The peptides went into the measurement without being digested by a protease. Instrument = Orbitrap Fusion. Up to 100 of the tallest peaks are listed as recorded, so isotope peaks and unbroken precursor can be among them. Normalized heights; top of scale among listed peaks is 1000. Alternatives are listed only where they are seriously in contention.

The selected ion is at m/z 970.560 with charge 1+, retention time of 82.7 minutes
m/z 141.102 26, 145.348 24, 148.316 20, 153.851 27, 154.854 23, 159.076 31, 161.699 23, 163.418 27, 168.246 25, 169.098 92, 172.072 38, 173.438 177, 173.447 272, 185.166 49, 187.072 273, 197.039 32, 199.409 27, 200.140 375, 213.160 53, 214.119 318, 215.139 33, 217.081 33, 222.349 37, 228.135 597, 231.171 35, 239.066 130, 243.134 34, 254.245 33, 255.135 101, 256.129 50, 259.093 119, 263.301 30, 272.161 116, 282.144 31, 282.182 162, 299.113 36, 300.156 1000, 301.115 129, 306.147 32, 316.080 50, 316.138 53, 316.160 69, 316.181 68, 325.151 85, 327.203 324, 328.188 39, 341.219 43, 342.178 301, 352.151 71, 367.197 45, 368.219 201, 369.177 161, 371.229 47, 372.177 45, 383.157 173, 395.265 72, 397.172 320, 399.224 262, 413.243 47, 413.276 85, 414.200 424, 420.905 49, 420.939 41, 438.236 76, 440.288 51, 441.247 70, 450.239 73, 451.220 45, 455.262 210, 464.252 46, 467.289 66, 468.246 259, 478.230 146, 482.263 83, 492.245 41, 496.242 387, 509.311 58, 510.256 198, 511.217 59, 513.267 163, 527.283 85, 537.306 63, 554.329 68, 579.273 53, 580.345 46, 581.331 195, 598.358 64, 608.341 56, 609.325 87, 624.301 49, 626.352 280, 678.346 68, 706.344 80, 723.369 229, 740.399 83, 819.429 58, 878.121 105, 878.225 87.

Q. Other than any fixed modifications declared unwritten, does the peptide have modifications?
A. No modifications to list.

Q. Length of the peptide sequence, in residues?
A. Its length is 9 residues.

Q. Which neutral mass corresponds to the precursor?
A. 969.553 Da, which is the difference m/z − 1.00728 multiplied by 1.

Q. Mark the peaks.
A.
231.17: y2
187.07: b2
300.16: b3
399.22: b4
513.27: b5
626.35: b6
740.40: b7
213.16: y2-18
327.20: y3-18
440.29: y4-18
496.24: b5-17
608.34: b6-18
609.33: b6-17
723.37: b7-17
159.08: a2
272.16: a3
371.23: a4
598.36: a6
341.22: int INL
342.18: int NIN
441.25: int VNIN
455.26: int NINL

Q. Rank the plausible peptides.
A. GEIVNINLV
Confidence in the match: confident

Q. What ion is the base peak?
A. m/z 300.156 is labelled b3, which refers to the first 3 residues (GEI), charge 1+.